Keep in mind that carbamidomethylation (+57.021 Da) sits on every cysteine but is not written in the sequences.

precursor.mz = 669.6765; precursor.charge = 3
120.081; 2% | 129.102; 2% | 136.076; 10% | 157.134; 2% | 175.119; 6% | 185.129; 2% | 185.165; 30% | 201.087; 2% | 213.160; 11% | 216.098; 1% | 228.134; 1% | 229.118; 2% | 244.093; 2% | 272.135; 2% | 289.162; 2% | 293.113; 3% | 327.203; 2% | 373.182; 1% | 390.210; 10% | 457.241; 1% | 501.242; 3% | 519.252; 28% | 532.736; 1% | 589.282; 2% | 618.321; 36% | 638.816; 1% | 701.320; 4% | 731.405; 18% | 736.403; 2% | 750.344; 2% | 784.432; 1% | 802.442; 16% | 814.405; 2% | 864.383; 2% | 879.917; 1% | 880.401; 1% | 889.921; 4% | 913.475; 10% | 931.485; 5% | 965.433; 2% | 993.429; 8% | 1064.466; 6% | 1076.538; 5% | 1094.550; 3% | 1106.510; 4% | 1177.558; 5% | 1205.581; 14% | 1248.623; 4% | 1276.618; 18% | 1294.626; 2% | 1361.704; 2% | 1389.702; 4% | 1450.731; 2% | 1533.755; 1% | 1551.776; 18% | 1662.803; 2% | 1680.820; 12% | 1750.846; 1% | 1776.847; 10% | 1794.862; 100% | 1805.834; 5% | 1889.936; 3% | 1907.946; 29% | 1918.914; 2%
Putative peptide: VLNETRAQ[Deamidated]YEALVETNR [0.98]
PTMs: deamidation on Q8 | Elemental formula: C85H139N25O31 | Theoretical neutral mass: 2006.0069 Da | Explained intensity: 88% | Stretches of unproven order: none
Marked peaks: {"imm Y": 136.076, "AL-CO internal": 157.134, "y1": 175.119, "AL internal": 185.129, "a2": 185.165, "AQ[Deamidated] internal": 201.087, "b2": 213.160, "TN internal": 216.098, "LN internal": 228.134, "VE internal": 229.118, "NE internal": 244.093, "y2-NH3": 272.135, "y2": 289.162, "Q[Deamidated]Y internal": 293.113, "b3": 327.203, "y3-NH3": 373.182, "y3": 390.210, "b8++": 457.241, "y4-H2O": 501.242, "y4": 519.252, "y5": 618.321, "b11++": 638.816, "y6": 731.405, "b7": 784.432, "y7": 802.442, "b8": 913.475, "y8": 931.485, "b9": 1076.538, "y9": 1094.550, "b10": 1205.581, "a11": 1248.623, "b11": 1276.618, "y11": 1294.626, "a12": 1361.704, "b12": 1389.702, "y12": 1450.731, "y13-H2O": 1533.755, "y13": 1551.776, "y14-H2O": 1662.803, "y14": 1680.820, "y15-H2O": 1776.847, "y15": 1794.862, "y16-H2O": 1889.936, "y16": 1907.946}

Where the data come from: Source species: Homo sapiens. The sample: strain: HEK293T; material: cell lysate pulldown; extract: neutravidin affinity pulldown. Enzyme used for proteolysis: trypsin. Acquisition instrument: Orbitrap Exploris 480. Multiply charged fragments may be listed at their singly charged m/z, since the data were charge-deconvoluted.